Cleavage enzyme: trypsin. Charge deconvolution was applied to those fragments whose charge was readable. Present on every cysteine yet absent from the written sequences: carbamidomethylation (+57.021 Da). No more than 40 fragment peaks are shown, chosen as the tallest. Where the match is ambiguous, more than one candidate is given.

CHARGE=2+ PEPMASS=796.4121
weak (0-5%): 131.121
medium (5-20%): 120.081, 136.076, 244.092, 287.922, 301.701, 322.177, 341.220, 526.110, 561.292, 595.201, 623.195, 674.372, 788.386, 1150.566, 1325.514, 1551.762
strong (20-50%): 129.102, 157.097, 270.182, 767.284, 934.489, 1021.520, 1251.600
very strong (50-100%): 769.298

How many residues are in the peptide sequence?
Peptide length = 14 residues.

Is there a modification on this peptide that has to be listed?
Yes. Modification entry: carbamylation on the N-terminus.

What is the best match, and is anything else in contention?
(+43.01)-LLATESPYIGDIEK
Confidence: 0.85

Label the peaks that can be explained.
129.102: a1, 136.076: immonium Y, 157.097: b1, 270.182: b2, 341.220: b3, 561.292: y5, 674.372: y6, 934.489: y8, 1021.520: y9, 1150.566: y10, 1251.600: y11

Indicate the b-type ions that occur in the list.
b1, b2 and b3.

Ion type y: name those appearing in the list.
y5, y6, y8, y9, y10 and y11.

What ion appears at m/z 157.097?
Ion: b1. m/z: 157.097. Corresponds to the first residue (L), charge 1+.